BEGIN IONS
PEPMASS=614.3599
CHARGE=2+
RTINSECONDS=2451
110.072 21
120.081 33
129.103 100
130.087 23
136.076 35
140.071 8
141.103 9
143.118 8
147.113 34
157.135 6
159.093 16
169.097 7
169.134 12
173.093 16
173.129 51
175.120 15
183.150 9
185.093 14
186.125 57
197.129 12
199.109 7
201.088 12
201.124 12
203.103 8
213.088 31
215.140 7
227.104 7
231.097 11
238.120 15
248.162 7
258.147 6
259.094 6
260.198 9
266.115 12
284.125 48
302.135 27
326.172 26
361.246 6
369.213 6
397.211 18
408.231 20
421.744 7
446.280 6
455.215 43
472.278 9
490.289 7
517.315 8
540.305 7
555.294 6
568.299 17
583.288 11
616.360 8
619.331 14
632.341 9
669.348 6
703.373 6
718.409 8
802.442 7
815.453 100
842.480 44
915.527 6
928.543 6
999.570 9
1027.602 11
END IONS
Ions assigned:
129.103: y1-H2O
130.087: y1-NH3
147.113: y1
159.093: immonium W
173.129: a2
201.124: b2
258.147: b3
260.198: y2
326.172: internal PLD
369.213: b4-NH3
397.211: internal PLDA
421.744: y7 2+
446.280: y3
517.315: y4
583.288: internal PLDAW
632.341: y5
842.480: y7
1027.602: y9
Ranking: {"SIGKPLDAWLK": "99%"}
Formula: C58H94N14O15; Mass error: +2.4 ppm; Matched intensity: 35%; Bond coverage: 8 of 10; Peptide ends: one end was not made by the enzyme; Residues whose order the peaks leave open: S1-I2, P5-L6

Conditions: The digestion used trypsin. These are HCD spectra.